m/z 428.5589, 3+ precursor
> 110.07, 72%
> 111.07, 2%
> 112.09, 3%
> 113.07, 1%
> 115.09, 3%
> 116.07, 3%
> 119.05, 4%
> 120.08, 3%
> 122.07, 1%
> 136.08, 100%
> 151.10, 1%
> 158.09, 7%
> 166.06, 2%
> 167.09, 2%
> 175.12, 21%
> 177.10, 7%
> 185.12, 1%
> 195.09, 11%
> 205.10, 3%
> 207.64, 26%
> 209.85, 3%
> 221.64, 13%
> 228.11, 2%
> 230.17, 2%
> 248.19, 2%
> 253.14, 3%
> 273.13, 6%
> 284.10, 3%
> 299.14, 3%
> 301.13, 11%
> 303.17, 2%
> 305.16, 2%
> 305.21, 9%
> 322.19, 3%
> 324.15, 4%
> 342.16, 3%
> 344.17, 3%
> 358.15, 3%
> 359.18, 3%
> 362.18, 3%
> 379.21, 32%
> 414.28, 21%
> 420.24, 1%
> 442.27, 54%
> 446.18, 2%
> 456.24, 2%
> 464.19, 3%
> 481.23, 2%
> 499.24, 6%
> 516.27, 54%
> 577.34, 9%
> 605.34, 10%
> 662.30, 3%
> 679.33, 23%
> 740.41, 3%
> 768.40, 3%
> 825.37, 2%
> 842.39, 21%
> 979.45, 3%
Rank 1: [+304.2071]-HYYHGFR
Match probability: 99%
Calculated monoisotopic mass: 1282.6532 Da | Error: +1.3 ppm | Share of listed intensity explained: 86% | Bonds covered: 6 of 6 | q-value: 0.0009 | Source protein: Mitochondrial proton/calcium exchanger protein (LETM1, O95202) | Species: Homo sapiens
Fragment matches: immonium Y at 136.08; immonium H at 110.07; y4 at 516.27; b1 at 442.27; y3 at 379.21; y5 at 679.33; y6 at 842.39; a1 at 414.28; y1 at 175.12; b1++ at 221.64; int HG at 195.09; int YH at 301.13; b2 at 605.34; tag ion at 305.21; a2 at 577.34; y1-NH3 at 158.09; int GF-CO at 177.10; y4-NH3 at 499.24; int YH-CO at 273.13; int YHG at 358.15; immonium R-NH3 at 112.09; immonium F at 120.08; y2 at 322.19; y5-NH3 at 662.30; int YYH at 464.19; a3 at 740.41; y3-NH3 at 362.18; int HGF at 342.16; b3 at 768.40; int GF at 205.10; int HG-CO at 167.09; b2++ at 303.17; y2-NH3 at 305.16; y6-NH3 at 825.37

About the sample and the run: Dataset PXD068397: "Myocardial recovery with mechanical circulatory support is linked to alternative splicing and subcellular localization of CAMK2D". The specimen is from Homo sapiens. The proteins had been digested by trypsin. Instrument of acquisition: Q Exactive HF-X. Fragment peaks have been charge-reduced to 1+ wherever their charge could be determined.